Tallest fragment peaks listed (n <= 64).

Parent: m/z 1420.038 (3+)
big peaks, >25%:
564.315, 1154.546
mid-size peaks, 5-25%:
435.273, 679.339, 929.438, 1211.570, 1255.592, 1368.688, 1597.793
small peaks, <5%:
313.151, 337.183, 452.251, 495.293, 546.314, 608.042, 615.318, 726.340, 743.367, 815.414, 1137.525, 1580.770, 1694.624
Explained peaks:
y3 +FIR	435.273
y4 +E	564.315
y5 +D	679.339
y7 +SY	929.438
y9 +PQ	1154.546
y10 +T	1255.592
y11 +L	1368.688
y13 +TQ	1597.793
y4-H2O	546.314
y9-NH3	1137.525
y13-NH3	1580.770
b4-H2O	337.183
internal PQS	313.151
internal PSGPI	452.251
internal PSGPIY	615.318
First choice: VAPSGPIYQAGTLSGNPLAMTAGYETLTQLTPQSYDEFIR
Conf.: low, 60%
Also possible: something unlisted, low, 40%
Precursor neutral mass: 4257.092 Da

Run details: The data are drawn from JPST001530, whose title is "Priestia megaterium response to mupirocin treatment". The sample originates from Priestia megaterium NBRC 15308 = ATCC 14581. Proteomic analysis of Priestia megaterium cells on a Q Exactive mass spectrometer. The sample: strain: NBRC 15308 (ATCC 14581). The protease used was trypsin. Measured on Q Exactive.